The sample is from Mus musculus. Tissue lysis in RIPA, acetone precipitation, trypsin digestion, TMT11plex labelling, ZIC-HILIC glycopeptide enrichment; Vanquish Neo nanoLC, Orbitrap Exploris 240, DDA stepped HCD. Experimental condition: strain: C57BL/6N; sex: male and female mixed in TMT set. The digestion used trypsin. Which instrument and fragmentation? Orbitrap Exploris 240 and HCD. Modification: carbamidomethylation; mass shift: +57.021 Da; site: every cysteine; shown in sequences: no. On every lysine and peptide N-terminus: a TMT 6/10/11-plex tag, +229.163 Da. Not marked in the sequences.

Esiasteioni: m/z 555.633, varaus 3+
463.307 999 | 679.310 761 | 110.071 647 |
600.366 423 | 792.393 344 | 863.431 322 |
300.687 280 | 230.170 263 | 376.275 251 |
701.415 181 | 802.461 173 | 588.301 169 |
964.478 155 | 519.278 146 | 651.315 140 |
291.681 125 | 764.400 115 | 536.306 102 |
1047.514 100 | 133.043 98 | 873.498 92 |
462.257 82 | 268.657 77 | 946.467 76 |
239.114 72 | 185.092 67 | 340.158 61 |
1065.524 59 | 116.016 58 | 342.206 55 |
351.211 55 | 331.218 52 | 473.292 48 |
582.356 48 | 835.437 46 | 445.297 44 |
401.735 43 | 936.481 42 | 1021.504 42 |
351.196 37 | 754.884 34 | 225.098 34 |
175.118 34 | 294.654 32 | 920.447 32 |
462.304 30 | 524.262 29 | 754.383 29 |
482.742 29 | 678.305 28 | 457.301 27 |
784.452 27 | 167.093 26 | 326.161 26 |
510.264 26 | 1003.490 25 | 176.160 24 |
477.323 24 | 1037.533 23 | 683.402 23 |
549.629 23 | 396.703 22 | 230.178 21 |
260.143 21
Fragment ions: 376.275 -> y1+ +K, 463.307 -> y2+ +S, 600.366 -> y3+ +H, 300.687 -> y3++, 701.415 -> y4+ +T, 351.211 -> y4++, 802.461 -> y5+ +T, 401.735 -> y5++, 873.498 -> y6+ +A, 331.218 -> b1+ +T, 462.257 -> b2+ +M, 519.278 -> b3+ +G, 679.310 -> b4+ +C, 792.393 -> b5+ +L, 863.431 -> b6+ +A, 964.478 -> b7+ +T, 1065.524 -> b8+ +T, 445.297 -> y2-H2O+, 582.356 -> y3-H2O+, 291.681 -> y3-H2O++, 683.402 -> y4-H2O+, 342.206 -> y4-H2O++, 784.452 -> y5-H2O+, 946.467 -> b7-H2O+, 1047.514 -> b8-H2O+, 651.315 -> a4+, 764.400 -> a5+, 835.437 -> a6+, 936.481 -> a7+, 1037.533 -> a8+, 549.629 -> parent-H2O+++, 225.098 -> int(HS), 239.114 -> int(TH), 340.158 -> int(TTH), 110.071 -> imm H, 133.043 -> imm C(cam), 230.170 -> intact tag
Possible peptides:
  TMGCLATTHSK (confidence 99%)
Mods: only the fixed ones | Theoretical neutral mass: 1663.8791 Da | Source protein: 4-aminobutyrate aminotransferase, mitochondrial (Abat, P61922) | Position in protein: 221-231 | Stretches of unproven order: none